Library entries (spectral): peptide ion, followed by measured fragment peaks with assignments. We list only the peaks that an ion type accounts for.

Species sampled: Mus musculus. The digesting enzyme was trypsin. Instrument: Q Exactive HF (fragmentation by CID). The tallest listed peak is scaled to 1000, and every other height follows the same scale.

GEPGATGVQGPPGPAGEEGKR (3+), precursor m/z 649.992
338.178 ... 16 (y6++)
547.781 ... 49 (y11++)
576.294 ... 45 (y12++)
746.381 ... 12 (y7+)
797.378 ... 12 (b9+)
832.927 ... 21 (y18++)
843.433 ... 38 (y8+)
854.386 ... 13 (b10+)
900.451 ... 23 (y9+)
997.504 ... 48 (y10+)
1279.641 ... 34 (y13+)
1435.720 ... 66 (y15+)
1536.787 ... 46 (y16+)
1607.807 ... 15 (y17+)
1743.882 ... 24 (y19-H2O+)
1761.890 ... 1000 (y19+)
Confidence in the match: 0.99

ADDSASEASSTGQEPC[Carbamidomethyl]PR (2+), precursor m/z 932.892
442.153 ... 24 (b5-H2O+)
460.166 ... 39 (b5+)
529.193 ... 17 (b6-H2O+)
529.254 ... 153 (y4+)
547.200 ... 22 (b6+)
658.234 ... 76 (b7-H2O+)
658.295 ... 122 (y5+)
676.244 ... 65 (b7+)
703.302 ... 18 (y13++)
729.271 ... 28 (b8-H2O+)
747.278 ... 115 (b8+)
773.330 ... 11 (y15-H2O++)
786.361 ... 15 (y6+)
816.301 ... 15 (b9-H2O+)
834.308 ... 44 (b9+)
843.380 ... 86 (y7+)
903.329 ... 32 (b10-H2O+)
923.879 ... 59 (precursor-H2O++)
944.439 ... 46 (y8+)
1004.385 ... 17 (b11-H2O+)
1022.393 ... 14 (b11+)
1031.464 ... 26 (y9+)
1032.465 ... 33 (y9+ M+1)
1118.488 ... 117 (y10+)
1189.524 ... 74 (y11+)
1336.523 ... 29 (b14+)
1405.615 ... 29 (y13+)
1864.762 ... 1000 (precursor+)
Confidence in the match: 0.99

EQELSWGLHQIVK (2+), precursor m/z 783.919
240.099 ... 59 (b2-H2O+)
258.109 ... 29 (b2+)
359.265 ... 30 (y3+)
369.139 ... 132 (b3-H2O+)
387.151 ... 103 (b3+)
482.224 ... 36 (b4-H2O+)
487.322 ... 59 (y4+)
500.234 ... 38 (b4+)
569.254 ... 51 (b5-H2O+)
587.269 ... 41 (b5+)
624.382 ... 117 (y5+)
655.366 ... 46 (y11++)
737.467 ... 53 (y6+)
755.330 ... 25 (b6-H2O+)
794.488 ... 207 (y7+)
812.359 ... 27 (b7-H2O+)
830.372 ... 17 (b7+)
980.569 ... 162 (y8+)
1062.503 ... 32 (b9-H2O+)
1067.600 ... 284 (y9+)
1180.688 ... 103 (y10+)
1309.729 ... 101 (y11+)
1321.654 ... 25 (b11+)
1419.761 ... 36 (y12-H2O+)
1437.778 ... 35 (y12+)
1566.823 ... 1000 (precursor+)
Confidence in the match: 0.99